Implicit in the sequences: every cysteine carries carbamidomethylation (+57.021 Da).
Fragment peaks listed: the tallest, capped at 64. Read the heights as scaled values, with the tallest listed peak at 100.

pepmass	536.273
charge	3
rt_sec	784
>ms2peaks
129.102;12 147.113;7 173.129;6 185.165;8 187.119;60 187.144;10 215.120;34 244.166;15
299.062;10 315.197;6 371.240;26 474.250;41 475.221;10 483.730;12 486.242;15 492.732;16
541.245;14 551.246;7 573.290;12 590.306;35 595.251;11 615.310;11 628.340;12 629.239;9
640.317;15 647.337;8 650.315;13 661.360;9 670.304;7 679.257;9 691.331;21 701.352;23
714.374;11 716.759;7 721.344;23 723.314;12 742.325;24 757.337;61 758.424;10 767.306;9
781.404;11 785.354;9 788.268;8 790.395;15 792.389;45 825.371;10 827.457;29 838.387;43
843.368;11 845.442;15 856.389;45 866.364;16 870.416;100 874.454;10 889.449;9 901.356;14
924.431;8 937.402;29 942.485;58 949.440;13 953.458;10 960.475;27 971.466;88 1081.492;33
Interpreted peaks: 129.102 = y1-H2O; 147.113 = y1; 244.166 = y2; 315.197 = y3; 475.221 = y8-NH3(2+); 483.730 = y8(2+); 541.245 = y9(2+); 573.290 = y5; 640.317 = y11(2+); 701.352 = y6; 889.449 = b8-NH3; 949.440 = y8-NH3; 1081.492 = y9
Best candidate: DVIVVDQHQEEAPK (prob. 0.90)
Modified residues: none; Monoisotopic mass: 1605.7999 Da; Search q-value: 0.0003; Observed mass: 1605.797 Da; Residues whose order the peaks leave open: D1-I3, Q7-H8

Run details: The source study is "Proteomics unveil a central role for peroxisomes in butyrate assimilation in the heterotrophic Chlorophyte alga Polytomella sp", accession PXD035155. The material is from Polytomella sp. SAG 198.80. Sample details: strain: SAG 198.80; material: cells; medium: HBP medium with butyrate (1 gC/L); time: exponential growth phase. Enzyme used for proteolysis: trypsin. Acquired on Q Exactive HF.